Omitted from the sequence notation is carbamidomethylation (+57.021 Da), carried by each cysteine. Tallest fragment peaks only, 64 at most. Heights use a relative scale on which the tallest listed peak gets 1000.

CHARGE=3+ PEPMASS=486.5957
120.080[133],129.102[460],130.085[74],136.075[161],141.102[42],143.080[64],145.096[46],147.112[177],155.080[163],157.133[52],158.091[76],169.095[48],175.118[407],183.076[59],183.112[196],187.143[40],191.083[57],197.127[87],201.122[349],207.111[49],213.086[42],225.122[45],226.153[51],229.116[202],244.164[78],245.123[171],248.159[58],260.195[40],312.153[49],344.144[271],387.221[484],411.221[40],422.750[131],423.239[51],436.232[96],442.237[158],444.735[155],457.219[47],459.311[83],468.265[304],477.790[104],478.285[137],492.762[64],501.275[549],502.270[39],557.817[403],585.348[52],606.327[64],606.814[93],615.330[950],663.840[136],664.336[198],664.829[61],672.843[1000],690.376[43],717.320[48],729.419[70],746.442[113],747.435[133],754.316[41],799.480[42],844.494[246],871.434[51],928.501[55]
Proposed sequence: LDDIIDAQDKRR [almost certain]
Elemental formula: C60H104N20O22
Explained intensity: 55%
Species: Caenorhabditis elegans
Precursor neutral mass: 1456.765 Da
Order not shown by the fragments: A7-D9, K10-R11
Explained peaks: 175.118 (y1), 459.311 (y3), 387.221 (y6(2+)), 444.735 (y7(2+)), 501.275 (y8(2+)), 557.817 (y9(2+)), 615.330 (y10(2+)), 672.843 (y11(2+)), 229.116 (b2), 344.144 (b3), 158.091 (y1-NH3), 871.434 (y7-NH3), 492.762 (y8-NH3(2+)), 606.327 (y10-H2O(2+)), 606.814 (y10-NH3(2+)), 663.840 (y11-H2O(2+)), 664.336 (y11-NH3(2+)), 201.122 (a2)

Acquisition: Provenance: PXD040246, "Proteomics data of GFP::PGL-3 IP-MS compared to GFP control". Biological source: Caenorhabditis elegans. Recorded for this sample: material: embryos; treatment: heat stress (26 °C); extract: GFP-Trap immunoprecipitation. Proteins were digested with trypsin. Mass spectrometer: Orbitrap Exploris 480. Fragmentation method: HCD.